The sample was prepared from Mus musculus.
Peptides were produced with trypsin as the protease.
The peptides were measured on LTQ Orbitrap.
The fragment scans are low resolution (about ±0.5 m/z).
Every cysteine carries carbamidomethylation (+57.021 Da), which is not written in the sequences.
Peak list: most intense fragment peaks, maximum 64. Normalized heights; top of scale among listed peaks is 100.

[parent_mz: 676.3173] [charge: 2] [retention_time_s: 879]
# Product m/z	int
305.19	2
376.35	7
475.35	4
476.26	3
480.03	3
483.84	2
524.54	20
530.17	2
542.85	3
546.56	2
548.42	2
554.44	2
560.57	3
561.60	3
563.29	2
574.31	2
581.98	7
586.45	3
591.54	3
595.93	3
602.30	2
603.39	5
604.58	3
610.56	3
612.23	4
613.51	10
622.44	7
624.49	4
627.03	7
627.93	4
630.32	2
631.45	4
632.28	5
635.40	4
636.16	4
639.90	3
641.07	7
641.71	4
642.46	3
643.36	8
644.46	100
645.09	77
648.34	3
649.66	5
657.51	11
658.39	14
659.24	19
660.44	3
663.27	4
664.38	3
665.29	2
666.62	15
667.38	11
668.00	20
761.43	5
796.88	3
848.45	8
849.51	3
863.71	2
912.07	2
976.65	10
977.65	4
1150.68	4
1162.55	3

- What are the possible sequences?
  [Acetyl]-M[Oxidation]DAQSSAKVNSR (99%)

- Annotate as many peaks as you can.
  b2 at 305.19; y4 at 475.35; y10^2 at 524.54; a5 at 563.29; b5-NH3 at 574.31; y5-NH3 at 586.45; y5 at 603.39; y6-NH3 at 657.51; y7 at 761.43; y8 at 848.45; y9 or b9 at 976.65; y11 at 1162.55